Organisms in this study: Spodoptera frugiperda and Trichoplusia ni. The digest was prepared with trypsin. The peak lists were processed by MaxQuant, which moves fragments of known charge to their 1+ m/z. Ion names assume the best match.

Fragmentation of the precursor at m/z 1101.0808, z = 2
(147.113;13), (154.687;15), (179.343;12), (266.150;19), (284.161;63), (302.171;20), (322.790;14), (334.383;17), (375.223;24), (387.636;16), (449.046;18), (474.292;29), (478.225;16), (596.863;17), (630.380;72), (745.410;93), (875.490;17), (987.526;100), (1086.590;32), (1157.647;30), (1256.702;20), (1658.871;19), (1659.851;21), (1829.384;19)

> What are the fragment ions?
147.113: y1, 375.223: y3, 474.292: y4, 630.380: y6, 745.410: y7, 987.526: y9, 1086.590: y10, 1157.647: y11, 1256.702: y12, 1658.871: y16, 302.171: b3, 284.161: b3-H2O

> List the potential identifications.
LSTIQSADEVAVLEN(+0.98)GVVVEK (confidence 99%)

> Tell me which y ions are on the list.
y1, y3, y4, y6, y7, y9, y10, y11, y12 and y16.

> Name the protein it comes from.
ATP-binding cassette sub-family B member 10, mitochondrial (LOC113496202, A0A7E5VS82, Trichoplusia ni), residues 649 to 669.

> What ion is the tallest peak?
The peak at m/z 987.526 belongs to y9, i.e. the last 9 residues (LENGVVVEK), charge 1+.

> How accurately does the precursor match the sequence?
Expected m/z 1101.0810; deviation -0.2 ppm.